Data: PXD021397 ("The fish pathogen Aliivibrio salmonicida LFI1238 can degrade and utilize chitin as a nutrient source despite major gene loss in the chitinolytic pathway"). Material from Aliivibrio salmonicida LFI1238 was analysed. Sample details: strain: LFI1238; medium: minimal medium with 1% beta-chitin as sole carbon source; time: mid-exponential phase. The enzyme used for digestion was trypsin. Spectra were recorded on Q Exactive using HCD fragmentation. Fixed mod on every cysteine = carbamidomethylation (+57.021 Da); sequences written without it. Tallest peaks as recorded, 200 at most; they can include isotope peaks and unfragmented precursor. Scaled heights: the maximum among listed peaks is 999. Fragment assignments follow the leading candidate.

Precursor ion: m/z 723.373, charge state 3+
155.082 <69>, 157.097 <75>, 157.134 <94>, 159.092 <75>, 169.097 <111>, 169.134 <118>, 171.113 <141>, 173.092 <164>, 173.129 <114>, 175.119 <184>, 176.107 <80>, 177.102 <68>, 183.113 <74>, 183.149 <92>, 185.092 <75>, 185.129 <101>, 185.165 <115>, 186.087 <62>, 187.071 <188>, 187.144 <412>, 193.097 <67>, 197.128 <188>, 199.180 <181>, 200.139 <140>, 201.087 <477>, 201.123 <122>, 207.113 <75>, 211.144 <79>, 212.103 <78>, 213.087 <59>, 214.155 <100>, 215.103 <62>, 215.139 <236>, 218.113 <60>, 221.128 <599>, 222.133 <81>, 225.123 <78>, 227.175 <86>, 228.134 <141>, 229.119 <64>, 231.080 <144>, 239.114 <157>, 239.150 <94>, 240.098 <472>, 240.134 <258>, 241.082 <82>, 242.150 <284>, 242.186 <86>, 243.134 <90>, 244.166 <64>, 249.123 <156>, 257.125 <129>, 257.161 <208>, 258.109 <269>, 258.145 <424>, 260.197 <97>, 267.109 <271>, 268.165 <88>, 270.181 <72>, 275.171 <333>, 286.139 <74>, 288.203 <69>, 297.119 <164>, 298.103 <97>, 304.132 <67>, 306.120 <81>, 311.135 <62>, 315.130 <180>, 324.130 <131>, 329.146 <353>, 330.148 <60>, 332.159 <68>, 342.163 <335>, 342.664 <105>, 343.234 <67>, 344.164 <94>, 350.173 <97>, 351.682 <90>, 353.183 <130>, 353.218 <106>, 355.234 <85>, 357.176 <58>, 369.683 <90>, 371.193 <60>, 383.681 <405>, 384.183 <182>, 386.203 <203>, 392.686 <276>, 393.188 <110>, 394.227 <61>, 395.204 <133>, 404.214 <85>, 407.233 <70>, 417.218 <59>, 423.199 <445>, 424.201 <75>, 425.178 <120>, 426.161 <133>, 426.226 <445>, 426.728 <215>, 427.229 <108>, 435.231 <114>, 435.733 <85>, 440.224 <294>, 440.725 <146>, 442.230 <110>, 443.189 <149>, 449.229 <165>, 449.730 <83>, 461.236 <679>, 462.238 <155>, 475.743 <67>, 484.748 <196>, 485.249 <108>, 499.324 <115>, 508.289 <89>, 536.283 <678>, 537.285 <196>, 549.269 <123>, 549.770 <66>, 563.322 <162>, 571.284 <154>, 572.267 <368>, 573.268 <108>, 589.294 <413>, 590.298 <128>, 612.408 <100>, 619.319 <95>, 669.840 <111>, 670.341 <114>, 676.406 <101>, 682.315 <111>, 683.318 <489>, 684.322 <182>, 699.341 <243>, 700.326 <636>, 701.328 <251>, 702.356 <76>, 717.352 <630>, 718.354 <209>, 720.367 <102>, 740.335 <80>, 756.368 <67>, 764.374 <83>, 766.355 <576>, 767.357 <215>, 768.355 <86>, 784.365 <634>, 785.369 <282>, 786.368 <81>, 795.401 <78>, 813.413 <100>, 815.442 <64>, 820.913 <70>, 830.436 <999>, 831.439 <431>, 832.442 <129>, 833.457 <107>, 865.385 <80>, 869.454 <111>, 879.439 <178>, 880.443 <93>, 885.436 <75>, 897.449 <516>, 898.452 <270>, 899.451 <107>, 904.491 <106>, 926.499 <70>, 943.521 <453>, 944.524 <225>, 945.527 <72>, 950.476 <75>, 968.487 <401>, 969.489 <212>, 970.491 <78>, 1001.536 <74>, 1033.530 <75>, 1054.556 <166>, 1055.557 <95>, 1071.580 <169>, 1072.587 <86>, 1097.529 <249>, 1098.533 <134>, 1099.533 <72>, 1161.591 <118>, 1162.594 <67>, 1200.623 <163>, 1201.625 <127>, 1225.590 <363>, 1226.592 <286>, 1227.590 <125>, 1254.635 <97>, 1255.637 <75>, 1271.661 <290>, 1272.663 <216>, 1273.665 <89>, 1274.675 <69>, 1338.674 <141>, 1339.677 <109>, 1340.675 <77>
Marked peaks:
m/z 275.171: y2 +QK
m/z 404.214: y3 +E
m/z 461.236: y4 +G
m/z 589.294: y5 +Q
m/z 717.352: y6 +Q
m/z 830.436: y7 +I
m/z 943.521: y8 +L
m/z 1071.580: y9 +Q
m/z 1200.623: y10 +E
m/z 1271.661: y11 +A
m/z 267.109: b2 +HE
m/z 324.130: b3 +G
m/z 423.199: b4 +V
m/z 212.103: b4(2+)
m/z 536.283: b5 +L
m/z 683.318: b6 +M[Oxidation]
m/z 342.163: b6(2+)
m/z 784.365: b7 +T
m/z 392.686: b7(2+)
m/z 897.449: b8 +I
m/z 449.229: b8(2+)
m/z 968.487: b9 +A
m/z 484.748: b9(2+)
m/z 1097.529: b10 +E
m/z 549.269: b10(2+)
m/z 1225.590: b11 +Q
m/z 1338.674: b12 +L
m/z 669.840: b12(2+)
m/z 257.161: y2-H2O
m/z 258.145: y2-NH3
m/z 386.203: y3-H2O
m/z 571.284: y5-H2O
m/z 572.267: y5-NH3
m/z 699.341: y6-H2O
m/z 700.326: y6-NH3
m/z 350.173: y6-H2O(2+)
m/z 813.413: y7-NH3
m/z 926.499: y8-NH3
m/z 1054.556: y9-NH3
m/z 1254.635: y11-NH3
m/z 306.120: b3-H2O
m/z 619.319: b6-CH4SO
m/z 720.367: b7-CH4SO
m/z 766.355: b7-H2O
m/z 383.681: b7-H2O(2+)
m/z 833.457: b8-CH4SO
m/z 879.439: b8-H2O
m/z 440.224: b8-H2O(2+)
m/z 904.491: b9-CH4SO
m/z 950.476: b9-H2O
m/z 475.743: b9-H2O(2+)
m/z 1033.530: b10-CH4SO
m/z 1161.591: b11-CH4SO
m/z 1274.675: b12-CH4SO
m/z 239.114: a2
m/z 395.204: a4
m/z 508.289: a5
m/z 756.368: a7
m/z 869.454: a8
m/z 157.097: int. GV
m/z 157.134: int. IA-CO
m/z 173.092: int. AE-CO
m/z 185.129: int. IA
m/z 186.087: int. QG
m/z 187.071: int. EG
m/z 187.144: int. TI-CO
m/z 197.128: int. TI-H2O
m/z 199.180: int. LI-CO
m/z 201.087: int. AE
m/z 214.155: int. QL-CO
m/z 215.139: int. TI
m/z 227.175: int. LI
m/z 240.098: int. EQ-H2O
m/z 242.150: int. QL
m/z 257.125: int. QQ
m/z 258.109: int. EQ
m/z 270.181: int. GVL
m/z 286.139: int. EGV
m/z 297.119: int. QGE-H2O
m/z 311.135: int. AEQ-H2O
m/z 315.130: int. QGE
m/z 329.146: int. AEQ
m/z 353.183: int. EQL-H2O
m/z 355.234: int. QLI
m/z 371.193: int. EQL
m/z 417.218: int. GVLM[Oxidation]
m/z 427.229: int. IQQG
m/z 442.230: int. IAEQ
m/z 443.189: int. QQGE
m/z 330.148: int. AEQ 13C
m/z 342.664: b6(2+) 13C
m/z 384.183: b7-H2O(2+) 13C
m/z 393.188: b7(2+) 13C
m/z 424.201: b4 13C
m/z 440.725: b8-H2O(2+) 13C
m/z 449.730: b8(2+) 13C
m/z 462.238: y4 13C
m/z 485.249: b9(2+) 13C
m/z 537.285: b5 13C
m/z 549.770: b10(2+) 13C
m/z 573.268: y5-NH3 13C
m/z 590.298: y5 13C
m/z 670.341: b12(2+) 13C
m/z 684.322: b6 13C
m/z 701.328: y6-NH3 13C
m/z 718.354: y6 13C
m/z 767.357: b7-H2O 13C
m/z 768.355: b7-H2O 13C2
m/z 785.369: b7 13C
m/z 786.368: b7 13C2
m/z 831.439: y7 13C
m/z 832.442: y7 13C2
m/z 880.443: b8-H2O 13C
m/z 898.452: b8 13C
m/z 899.451: b8 13C2
m/z 944.524: y8 13C
m/z 945.527: y8 13C2
m/z 969.489: b9 13C
m/z 970.491: b9 13C2
m/z 1055.557: y9-NH3 13C
m/z 1072.587: y9 13C
m/z 1098.533: b10 13C
m/z 1099.533: b10 13C2
m/z 1162.594: b11-CH4SO 13C
m/z 1201.625: y10 13C
m/z 1226.592: b11 13C
m/z 1227.590: b11 13C2
m/z 1255.637: y11-NH3 13C
m/z 1272.663: y11 13C
m/z 1273.665: y11 13C2
m/z 1339.677: b12 13C
m/z 1340.675: b12 13C2
Peptide call: HEGVLM[Oxidation]TIAEQLIQQGEQK 99%
PTMs: oxidation on M6; Theoretical neutral mass: 2167.0943 Da; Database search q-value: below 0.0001; Protein match: Transposase (VSAL_I0039, B6ENZ0); Organism: Aliivibrio salmonicida; Precursor neutral mass: 2167.097 Da